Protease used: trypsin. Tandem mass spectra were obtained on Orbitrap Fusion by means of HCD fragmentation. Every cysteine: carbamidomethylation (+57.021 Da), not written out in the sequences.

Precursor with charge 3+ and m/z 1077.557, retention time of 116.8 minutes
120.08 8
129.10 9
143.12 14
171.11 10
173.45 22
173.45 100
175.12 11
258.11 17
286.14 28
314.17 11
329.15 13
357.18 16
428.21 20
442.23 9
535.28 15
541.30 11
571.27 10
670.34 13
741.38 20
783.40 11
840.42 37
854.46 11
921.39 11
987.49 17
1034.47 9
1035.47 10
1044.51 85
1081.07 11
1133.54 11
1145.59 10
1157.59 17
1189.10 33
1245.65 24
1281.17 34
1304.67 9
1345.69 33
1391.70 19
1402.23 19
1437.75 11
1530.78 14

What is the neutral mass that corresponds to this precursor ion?
From (m/z − 1.00728) × 3 we get 3229.649 Da.

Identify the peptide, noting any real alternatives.
AVDAALEAISEALVSGKDVSFIGFGTFSTATR
How sure: very high, 99%
Next best: n/a

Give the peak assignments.
imm. F (120.08) | a2 (143.12) | b2 (171.11) | y1 (175.12) | int DAA (258.11) | b3 (286.14) | int ALE (314.17) | b4 (357.18) | b5 (428.21) | y5 (535.28) | b6 (541.30) | b7 (670.34) | b8 (741.38) | y7 (783.40) | y8 (840.42) | b9 (854.46) | y9 (987.49) | y10 (1044.51) | y21^2 (1081.07) | y22^2 (1145.59) | y11 (1157.59) | y23^2 (1189.10) | y24^2 (1245.65) | y25^2 (1281.17) | y12 (1304.67) | y26^2 (1345.69) | y13 (1391.70) | y27^2 (1402.23) | y28^2 (1437.75) | y30^2 (1530.78)